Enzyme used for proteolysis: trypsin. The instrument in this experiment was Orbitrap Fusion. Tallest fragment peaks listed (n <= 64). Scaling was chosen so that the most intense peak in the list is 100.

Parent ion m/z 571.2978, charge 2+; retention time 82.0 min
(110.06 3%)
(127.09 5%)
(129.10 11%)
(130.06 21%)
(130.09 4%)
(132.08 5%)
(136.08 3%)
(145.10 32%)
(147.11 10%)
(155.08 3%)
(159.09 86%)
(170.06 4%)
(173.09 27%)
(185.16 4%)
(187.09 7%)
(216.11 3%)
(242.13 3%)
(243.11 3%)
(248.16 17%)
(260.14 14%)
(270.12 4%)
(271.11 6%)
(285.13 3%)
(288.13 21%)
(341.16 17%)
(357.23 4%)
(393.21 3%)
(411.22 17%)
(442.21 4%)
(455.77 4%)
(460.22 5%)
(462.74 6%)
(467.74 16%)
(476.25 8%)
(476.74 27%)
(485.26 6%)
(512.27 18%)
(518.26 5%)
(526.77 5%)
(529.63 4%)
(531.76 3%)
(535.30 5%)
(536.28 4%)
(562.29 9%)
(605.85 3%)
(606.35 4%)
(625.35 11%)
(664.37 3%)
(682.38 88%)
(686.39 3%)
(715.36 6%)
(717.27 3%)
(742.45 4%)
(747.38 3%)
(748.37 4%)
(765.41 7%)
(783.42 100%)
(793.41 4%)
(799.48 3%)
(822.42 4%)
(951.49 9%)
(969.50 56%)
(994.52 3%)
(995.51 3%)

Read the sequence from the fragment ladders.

The neutral mass is 1140.581 Da for the 2+ precursor at m/z 571.2978.

From a start of water plus a proton (19.018), the y ions read from the C-terminal end:
y1 147.11: +128.09 = K
y2 248.16: +101.05 = T
y3 411.22: +163.06 = Y
y4 512.27: +101.05 = T
y5 625.35: +113.08 = L/I
y6 682.38: +57.03 = G
y7 783.42: +101.04 = T
y8 969.50: +186.08 = W
MH+ minus the last y ion: 172.09 = a gap (could be A + T, in either order)

The b ladder begins at 1.007 (a proton) and is read from the N-terminus:
b2 173.09: +172.08 = a gap (could be A + T, in either order)
b4 460.22: +287.13 = a gap (could be M + R, or T + W, in either order)

Combined: <gap 172.08>WTGLTYTK. These steps give only the mass of each gap. Mass does not tell L from I, so L stands for either.

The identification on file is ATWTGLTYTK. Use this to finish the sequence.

172.08 Da is AT, whose residues add up to 172.085.
Total: 1140.582 Da calculated, 1140.581 Da from the precursor.

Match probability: 99%
Fragment assignments: y7 783.42 | y6 682.38 | W immonium 159.09 | y8 969.50 | a2 145.10 | b2 173.09 | y8-17^2 476.74 | int TW 288.13 | y4 512.27 | y2 248.16 | b3-18 341.16 | y3 411.22 | int TW-28 260.14 | y1-18 129.10 | y5 625.35 | y1 147.11 | prec-18^2 562.29 | y8-18 951.49 | y8-18^2 476.25 | y7-18 765.41 | y8^2 485.26 | y9-18^2 526.77 | b4 460.22 | y1-17 130.09 | int TW-18 270.12 | b4-18 442.21 | Y immonium 136.08 | y3-18 393.21 | b2-18 155.08 | y6-18 664.37